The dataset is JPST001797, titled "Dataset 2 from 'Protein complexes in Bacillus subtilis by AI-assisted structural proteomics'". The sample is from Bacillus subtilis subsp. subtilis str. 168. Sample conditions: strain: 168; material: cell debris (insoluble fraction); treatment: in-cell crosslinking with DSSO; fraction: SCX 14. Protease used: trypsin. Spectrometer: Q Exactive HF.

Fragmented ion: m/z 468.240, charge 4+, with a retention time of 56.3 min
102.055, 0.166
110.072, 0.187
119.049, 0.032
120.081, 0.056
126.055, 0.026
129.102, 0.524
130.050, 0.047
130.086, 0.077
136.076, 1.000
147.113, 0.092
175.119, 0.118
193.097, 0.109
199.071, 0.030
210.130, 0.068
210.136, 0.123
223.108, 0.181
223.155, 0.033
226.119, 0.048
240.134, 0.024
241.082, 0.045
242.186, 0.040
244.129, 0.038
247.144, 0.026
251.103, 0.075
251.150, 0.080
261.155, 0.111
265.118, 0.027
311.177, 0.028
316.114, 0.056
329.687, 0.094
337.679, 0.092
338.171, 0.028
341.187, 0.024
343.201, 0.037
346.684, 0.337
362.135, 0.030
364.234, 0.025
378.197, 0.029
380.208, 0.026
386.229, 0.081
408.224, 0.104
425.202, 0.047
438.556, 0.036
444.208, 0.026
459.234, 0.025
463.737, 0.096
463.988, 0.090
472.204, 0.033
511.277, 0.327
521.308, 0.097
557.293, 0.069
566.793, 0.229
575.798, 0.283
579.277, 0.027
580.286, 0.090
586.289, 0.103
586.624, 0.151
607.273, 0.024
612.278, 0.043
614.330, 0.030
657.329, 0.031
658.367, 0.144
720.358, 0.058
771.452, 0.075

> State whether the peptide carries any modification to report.
No modifications to list.

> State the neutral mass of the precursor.
1868.931 Da, where the mass equals 4 times (m/z − 1.00728).

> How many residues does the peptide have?
Peptide length = 15 residues.

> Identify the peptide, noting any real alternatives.
LKEEGYESYLHLFNK
Certainty: 0.99
Also possible: none in contention

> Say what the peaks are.
147.11 (y1); 261.16 (y2); 408.22 (y3); 521.31 (y4); 658.37 (y5); 329.69 (y5 2+); 771.45 (y6); 386.23 (y6 2+); 511.28 (y8 2+); 341.19 (y8 3+); 575.80 (y9 2+); 657.33 (y10 2+); 438.56 (y10 3+); 586.29 (y14 3+); 242.19 (b2); 557.29 (b5); 720.36 (b6); 425.20 (b7 2+); 129.10 (y1-H2O); 130.09 (y1-NH3); 244.13 (y2-NH3); 566.79 (y9-H2O 2+); 463.74 (prec-H2O 4+); 463.99 (prec-NH3 4+); 223.11 (int. SY-CO); 223.16 (int. LH-CO); 251.10 (int. SY); 251.15 (int. LH); 316.11 (int. EEG); 364.23 (int. LHL); 444.21 (int. KEEG); 102.06 (immonium E); 110.07 (immonium H); 120.08 (immonium F); 136.08 (immonium Y); 586.62 (y14 3+ iso1)

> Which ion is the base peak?
What appears at m/z 136.076 is immonium Y, namely the immonium ion of tyrosine.

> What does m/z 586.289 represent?
At m/z 586.289: y14 3+, corresponding to the last 14 residues (KEEGYESYLHLFNK), charge 3+.

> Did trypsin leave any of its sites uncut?
Yes; the enzyme missed 1, after K2.